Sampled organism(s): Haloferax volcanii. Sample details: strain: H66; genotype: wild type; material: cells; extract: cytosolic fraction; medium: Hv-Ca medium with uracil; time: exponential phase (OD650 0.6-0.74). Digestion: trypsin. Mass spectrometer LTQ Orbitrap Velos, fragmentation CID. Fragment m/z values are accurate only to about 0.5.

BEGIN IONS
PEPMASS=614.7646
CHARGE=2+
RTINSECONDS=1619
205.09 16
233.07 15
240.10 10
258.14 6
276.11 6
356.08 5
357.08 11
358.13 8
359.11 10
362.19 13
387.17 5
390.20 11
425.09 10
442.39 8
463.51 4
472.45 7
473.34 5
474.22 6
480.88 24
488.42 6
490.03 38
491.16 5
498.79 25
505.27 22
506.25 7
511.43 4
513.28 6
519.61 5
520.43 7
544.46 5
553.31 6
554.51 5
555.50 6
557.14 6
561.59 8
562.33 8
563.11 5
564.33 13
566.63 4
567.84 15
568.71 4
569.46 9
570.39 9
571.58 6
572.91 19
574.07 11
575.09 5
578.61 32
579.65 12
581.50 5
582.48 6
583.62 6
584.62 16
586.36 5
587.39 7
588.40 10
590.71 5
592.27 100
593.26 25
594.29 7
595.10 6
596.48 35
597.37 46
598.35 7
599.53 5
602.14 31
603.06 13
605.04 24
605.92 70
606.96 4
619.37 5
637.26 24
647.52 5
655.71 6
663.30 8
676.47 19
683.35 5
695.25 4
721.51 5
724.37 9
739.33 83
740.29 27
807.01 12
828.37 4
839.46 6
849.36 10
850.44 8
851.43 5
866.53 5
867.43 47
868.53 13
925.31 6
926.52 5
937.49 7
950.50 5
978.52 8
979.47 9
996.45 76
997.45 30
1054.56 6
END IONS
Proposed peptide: TMEQFSDNTR - secure
Modifications: none
Molecular formula: C49H77N15O20S
Theoretical neutral mass: 1227.5190 Da
Intensity explained: 50%
Backbone bonds with an ion: 9 of 9
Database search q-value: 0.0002
Protein match: Replication factor C small subunit (rfcS, A0A558FSZ8)
Taxon: Haloferax volcanii
Stretches of unproven order: none
Peak assignments: y5 at 592.27, y6 at 739.33, y8 at 996.45, parent-18(2+) at 605.92, y7 at 867.43, b4 or y8-18(2+) at 490.03, y8 isotope at 997.45, y6 isotope at 740.29, y5 isotope at 593.26, y8(2+) at 498.79, b5 at 637.26, y4 at 505.27, a2 at 205.09, b2 at 233.07, y9(2+) at 564.33, b3 at 362.19, y7 isotope at 868.53, y3 at 390.20, y7-18 at 849.36, b6 at 724.37, y4 isotope at 506.25, b9 at 1054.56, y2-18 at 258.14, b7 at 839.46, y2 at 276.11